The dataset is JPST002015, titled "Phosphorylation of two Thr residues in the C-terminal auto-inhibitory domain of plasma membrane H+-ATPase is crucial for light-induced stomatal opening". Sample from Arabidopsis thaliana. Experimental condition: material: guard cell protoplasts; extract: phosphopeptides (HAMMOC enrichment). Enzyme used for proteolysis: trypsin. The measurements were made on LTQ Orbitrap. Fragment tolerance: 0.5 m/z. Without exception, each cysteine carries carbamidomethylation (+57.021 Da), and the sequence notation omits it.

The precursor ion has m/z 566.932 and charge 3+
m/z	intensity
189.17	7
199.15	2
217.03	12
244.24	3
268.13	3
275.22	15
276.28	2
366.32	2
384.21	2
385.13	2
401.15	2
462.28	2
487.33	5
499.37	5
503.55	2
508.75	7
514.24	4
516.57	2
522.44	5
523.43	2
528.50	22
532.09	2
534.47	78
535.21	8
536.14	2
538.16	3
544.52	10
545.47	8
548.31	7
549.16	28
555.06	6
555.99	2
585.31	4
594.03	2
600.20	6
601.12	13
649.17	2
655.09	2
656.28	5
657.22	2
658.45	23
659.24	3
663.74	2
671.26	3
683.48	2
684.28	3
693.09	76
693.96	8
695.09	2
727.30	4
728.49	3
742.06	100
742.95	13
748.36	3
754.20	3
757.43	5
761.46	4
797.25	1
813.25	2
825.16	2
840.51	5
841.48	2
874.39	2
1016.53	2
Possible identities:
- SES[Phospho]DLAAAIEELDKK (99%)
Modified residues: phosphorylation on S3
Elemental formula: C68H116N17O31P
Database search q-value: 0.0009
Precursor neutral mass: 1697.774 Da
Explained peaks:
275.22,y2
761.46,y6
1016.53,y9
508.75,y9++
544.52,y10++
601.12,y11++
658.45,y12++
742.06,y13++
217.03,b2
754.20,b7
693.09,y13-H3PO4++
757.43,y14-H3PO4++
514.24,b5-H3PO4
585.31,b6-H3PO4
656.28,b7-H3PO4
727.30,b8-H3PO4
840.51,b9-H3PO4
189.17,a2
534.47,p-H3PO4+++
657.22,b7-H3PO4 M+1
841.48,b9-H3PO4 M+1